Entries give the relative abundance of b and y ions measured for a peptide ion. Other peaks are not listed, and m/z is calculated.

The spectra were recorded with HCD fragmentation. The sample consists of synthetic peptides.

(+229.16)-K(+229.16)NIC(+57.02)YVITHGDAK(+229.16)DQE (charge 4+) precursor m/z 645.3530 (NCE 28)
148.060	210	y1
276.119	120	y2
294.218	80	b1(2+)
351.239	80	b2(2+)
391.146	40	y3
407.781	180	b3(2+)
487.797	100	b4(2+)
496.248	170	y7(2+)
529.974	290	b9(3+)
548.981	360	b10(3+)
564.778	410	y8(2+)
569.328	290	b5(2+)
587.324	849	b11(3+)
611.003	330	b12(3+)
615.302	210	y9(2+)
618.862	709	b6(2+)
675.404	689	b7(2+)
721.378	50	y11(2+)
725.928	999	b8(2+)
730.089	70	b13(3+)
748.404	170	y4
768.431	370	b14(3+)
794.458	150	b9(2+)
819.441	260	y5
934.468	190	y6
991.489	579	y7
1128.548	90	y8

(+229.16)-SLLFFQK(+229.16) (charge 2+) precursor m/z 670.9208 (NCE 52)
317.202	999	b1
376.276	150	y1
430.286	649	b2
504.334	70	y2
543.370	320	b3
651.403	40	y3
690.439	60	b4
798.471	10	y4

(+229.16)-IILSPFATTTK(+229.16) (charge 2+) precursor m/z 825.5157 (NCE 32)
343.254	999	b1
376.276	270	y1
456.338	879	b2
477.323	200	y2
497.792	50	y7(2+)
541.308	30	y8(2+)
569.422	779	b3
578.371	190	y3
656.454	799	b4
679.419	200	y4
750.456	130	y5
897.524	40	y6
900.576	50	b6
971.613	60	b7
994.577	569	y7
1072.660	30	b8
1081.609	330	y8
1173.708	20	b9
1194.693	220	y9
1274.756	20	b10
1307.777	220	y10

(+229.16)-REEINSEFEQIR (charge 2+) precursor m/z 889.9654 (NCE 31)
175.119	999	y1
288.203	109	y2
386.271	369	b1
416.262	576	y3
515.314	119	b2
544.283	109	b7(2+)
545.304	76	y4
617.817	98	b8(2+)
644.357	358	b3
682.338	261	b9(2+)
692.373	532	y5
746.367	771	b10(2+)
757.441	76	b4
802.910	456	b11(2+)
821.415	65	y6
871.484	206	b5
908.447	109	y7
1022.490	152	y8
1087.558	521	b7
1135.574	456	y9
1234.627	119	b8
1264.617	271	y10
1363.669	467	b9
1393.659	423	y11
1491.728	87	b10
1604.812	271	b11

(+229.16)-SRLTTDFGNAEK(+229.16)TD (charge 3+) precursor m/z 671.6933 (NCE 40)
134.045	10	y1
237.155	80	b2(2+)
317.202	20	b1
344.221	30	b4(2+)
394.745	40	b5(2+)
452.258	999	b6(2+)
473.303	30	b2
525.793	50	b7(2+)
554.303	120	b8(2+)
592.350	230	y3
611.325	260	b9(2+)
646.843	70	b10(2+)
687.435	10	b4
711.365	60	b11(2+)
721.393	150	y4
788.483	20	b5
792.430	110	y5
903.510	160	b6
906.473	50	y6
963.494	80	y7
1050.578	10	b7
1107.600	40	b8
1110.563	100	y8
1221.642	30	b9
1225.590	10	y9
1421.722	30	b11

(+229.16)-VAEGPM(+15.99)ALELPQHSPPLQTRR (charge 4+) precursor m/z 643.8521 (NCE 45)
175.119	170	y1
329.239	130	b1
385.735	40	y6(2+)
400.276	160	b2
434.262	80	y7(2+)
477.778	60	y8(2+)
529.318	240	b3
546.307	40	y9(2+)
586.340	999	b4
610.336	20	y10(2+)
658.863	130	y11(2+)
683.393	30	b5
715.405	30	y12(2+)
770.463	30	y6
779.926	20	y13(2+)
830.428	60	b6
836.468	20	y14(2+)
867.516	100	y7
871.987	20	y15(2+)
901.465	70	b7
954.548	40	y8
1014.549	10	b8
1091.607	20	y9
1143.592	20	b9
1256.676	10	b10

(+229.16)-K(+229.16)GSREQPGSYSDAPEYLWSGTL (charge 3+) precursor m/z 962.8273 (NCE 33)
132.102	40	y1
233.150	100	y2
290.171	30	y3
377.203	30	y4
508.816	10	b5(2+)
563.282	70	y5
572.846	50	b6(2+)
587.428	30	b1
649.883	10	b8(2+)
676.366	10	y6
693.399	40	b9(2+)
774.930	50	b10(2+)
818.446	40	b11(2+)
875.960	999	b12(2+)
911.478	549	b13(2+)
960.005	30	b14(2+)
1024.526	779	b15(2+)
1065.525	10	y9
1106.058	599	b16(2+)
1144.684	30	b6
1162.600	480	b17(2+)
1255.639	50	b18(2+)
1299.156	10	b19(2+)
1327.666	20	b20(2+)

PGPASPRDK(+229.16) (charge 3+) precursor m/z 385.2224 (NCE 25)
155.081	90	b2
372.732	20	y4(2+)
376.276	30	y1
416.248	60	y5(2+)
451.766	100	y6(2+)
491.303	10	y2
500.293	529	y7(2+)
528.804	999	y8(2+)

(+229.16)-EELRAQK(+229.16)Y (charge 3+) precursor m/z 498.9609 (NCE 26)
182.081	60	y1
359.213	40	b1
379.224	60	b4(2+)
488.255	460	b2
504.314	999	y6(2+)
539.339	70	y2
568.835	50	y7(2+)
601.339	50	b3
667.398	20	y3
738.435	70	y4